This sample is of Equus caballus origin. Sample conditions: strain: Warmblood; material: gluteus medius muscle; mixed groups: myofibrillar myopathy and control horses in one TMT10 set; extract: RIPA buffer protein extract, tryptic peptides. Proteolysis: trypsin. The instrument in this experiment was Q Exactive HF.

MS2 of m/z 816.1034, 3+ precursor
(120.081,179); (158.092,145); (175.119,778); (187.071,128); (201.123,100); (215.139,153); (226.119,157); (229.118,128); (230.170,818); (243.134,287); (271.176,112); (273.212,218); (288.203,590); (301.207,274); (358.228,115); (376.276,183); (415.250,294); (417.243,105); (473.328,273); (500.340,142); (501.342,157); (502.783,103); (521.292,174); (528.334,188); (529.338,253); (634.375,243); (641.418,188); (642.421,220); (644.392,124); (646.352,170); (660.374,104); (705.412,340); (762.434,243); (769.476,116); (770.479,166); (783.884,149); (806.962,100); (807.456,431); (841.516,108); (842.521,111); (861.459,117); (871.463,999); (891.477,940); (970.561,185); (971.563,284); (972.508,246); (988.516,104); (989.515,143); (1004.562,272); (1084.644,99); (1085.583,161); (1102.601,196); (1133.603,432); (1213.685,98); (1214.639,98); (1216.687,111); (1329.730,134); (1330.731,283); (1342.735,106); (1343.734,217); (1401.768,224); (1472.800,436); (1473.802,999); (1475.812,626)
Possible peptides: {"[+229.1629]-QYLAGELEVELTPQGTLAER": 0.99}
Elemental formula: C105[13C]4H177N26[15N]O36 | Error: -2.9 ppm | Share of listed intensity explained: 37% | Neutral mass: 2445.288 Da | Order not shown by the fragments: E10-L11, P13-Q14, G15-E19
Peaks accounted for:
y8 871.463
b6 891.477
tag ion 230.170
y1 175.119
b8 1133.603
b4 705.412
b7 1004.562
y9 972.508
b5 762.434
b3 634.375
b2 521.292
y6 646.352
y1-NH3 158.092
b1 358.228
y11 1214.639